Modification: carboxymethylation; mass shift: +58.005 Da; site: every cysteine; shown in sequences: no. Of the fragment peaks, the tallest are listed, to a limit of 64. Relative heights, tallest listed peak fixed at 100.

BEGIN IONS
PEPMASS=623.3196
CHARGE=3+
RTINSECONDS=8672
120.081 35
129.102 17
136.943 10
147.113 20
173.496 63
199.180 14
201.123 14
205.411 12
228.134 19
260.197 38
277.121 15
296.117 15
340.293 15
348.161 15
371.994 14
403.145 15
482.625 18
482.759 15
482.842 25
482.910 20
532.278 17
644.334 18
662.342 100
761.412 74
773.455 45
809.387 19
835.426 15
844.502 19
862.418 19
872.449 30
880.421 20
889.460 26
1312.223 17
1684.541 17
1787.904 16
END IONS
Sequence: AGVSFFEAAVQVGTEDLK
Match probability: 90%
Elemental formula: C84H130N20O28; Precursor error: +0.3 ppm; Bond coverage: 8 of 17; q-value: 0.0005; Protein match: G-protein-signaling modulator 2 (GPSM2, P81274); Species: Homo sapiens
Fragment annotation: 147.113 = y1, 260.197 = y2, 662.342 = y6, 761.412 = y7, 889.460 = y8, 228.134 = b3, 809.387 = b8, 880.421 = b9, 129.102 = y1-H2O, 644.334 = y6-H2O, 872.449 = y8-NH3, 862.418 = b9-H2O, 277.121 = int(FE), 403.145 = int(GTED), 120.081 = F immonium

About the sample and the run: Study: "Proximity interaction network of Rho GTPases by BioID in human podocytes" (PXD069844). Species sampled: Homo sapiens. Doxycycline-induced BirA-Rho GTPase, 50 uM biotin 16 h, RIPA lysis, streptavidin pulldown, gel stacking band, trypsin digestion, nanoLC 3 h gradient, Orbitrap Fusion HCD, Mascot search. Experimental condition: material: immortalized podocytes, streptavidin pulldown; treatment: BioID bait Rac1; genotype: wild type. Proteins were subjected to digestion with trypsin. Instrument: Orbitrap Fusion.